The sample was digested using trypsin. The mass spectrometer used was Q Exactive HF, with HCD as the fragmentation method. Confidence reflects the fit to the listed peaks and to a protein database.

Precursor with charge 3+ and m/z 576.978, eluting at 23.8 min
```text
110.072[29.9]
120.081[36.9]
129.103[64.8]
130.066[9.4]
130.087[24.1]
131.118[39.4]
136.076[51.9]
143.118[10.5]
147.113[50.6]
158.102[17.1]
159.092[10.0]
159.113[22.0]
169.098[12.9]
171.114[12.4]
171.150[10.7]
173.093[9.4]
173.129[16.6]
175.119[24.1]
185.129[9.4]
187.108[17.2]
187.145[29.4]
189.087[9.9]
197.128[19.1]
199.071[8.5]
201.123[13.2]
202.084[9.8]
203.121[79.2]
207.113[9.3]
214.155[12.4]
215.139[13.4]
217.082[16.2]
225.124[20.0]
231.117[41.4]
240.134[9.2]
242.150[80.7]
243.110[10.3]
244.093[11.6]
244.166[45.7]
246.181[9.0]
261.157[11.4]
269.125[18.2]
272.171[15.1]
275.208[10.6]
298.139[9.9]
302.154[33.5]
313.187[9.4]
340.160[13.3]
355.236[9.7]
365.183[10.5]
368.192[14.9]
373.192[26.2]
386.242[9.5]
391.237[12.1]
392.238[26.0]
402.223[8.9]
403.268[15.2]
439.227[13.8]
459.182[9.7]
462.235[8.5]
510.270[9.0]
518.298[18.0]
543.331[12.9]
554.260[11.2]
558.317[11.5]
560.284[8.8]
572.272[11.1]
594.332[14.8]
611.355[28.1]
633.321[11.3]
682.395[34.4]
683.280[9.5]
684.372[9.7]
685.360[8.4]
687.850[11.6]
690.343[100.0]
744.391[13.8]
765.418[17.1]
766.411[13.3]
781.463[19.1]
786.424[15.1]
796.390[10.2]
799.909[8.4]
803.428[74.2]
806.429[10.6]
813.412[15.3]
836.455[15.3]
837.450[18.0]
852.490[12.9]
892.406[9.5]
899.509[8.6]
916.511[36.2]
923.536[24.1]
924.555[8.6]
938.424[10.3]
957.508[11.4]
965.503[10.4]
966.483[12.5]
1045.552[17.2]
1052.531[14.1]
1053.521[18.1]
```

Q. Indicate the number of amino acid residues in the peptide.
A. A total of 15 residues.

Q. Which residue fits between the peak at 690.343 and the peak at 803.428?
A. Gap of 113.085 observed, consistent with residue mass 113.084 for leucine or isoleucine (L/I).

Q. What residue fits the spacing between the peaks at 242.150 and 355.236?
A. The difference is 113.086, which corresponds to leucine or isoleucine (L/I), residue mass 113.084.

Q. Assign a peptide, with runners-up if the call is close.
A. IQLSNQELLGDDQKK [99%]

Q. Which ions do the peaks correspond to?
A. y1-H2O 129.10, y1-NH3 130.09, y1 147.11, a2 214.16, b2-NH3 225.12, b2 242.15, y2 275.21, b3 355.24, y3-NH3 386.24, y3 403.27, int SNQE 459.18, y4 518.30, y5 633.32, b6 684.37, y12^2 687.85, y6 690.34, y13^2 744.39, b7-NH3 796.39, y14-NH3^2 799.91, y7 803.43, b7 813.41, y8 916.51, y9 1045.55
Likely interfering peptide: VSEAYENLVK (2+, m/z 576.30): b2 187.11, y2 246.18, y6 765.42, y7 836.46, y8 965.50, y9 1052.53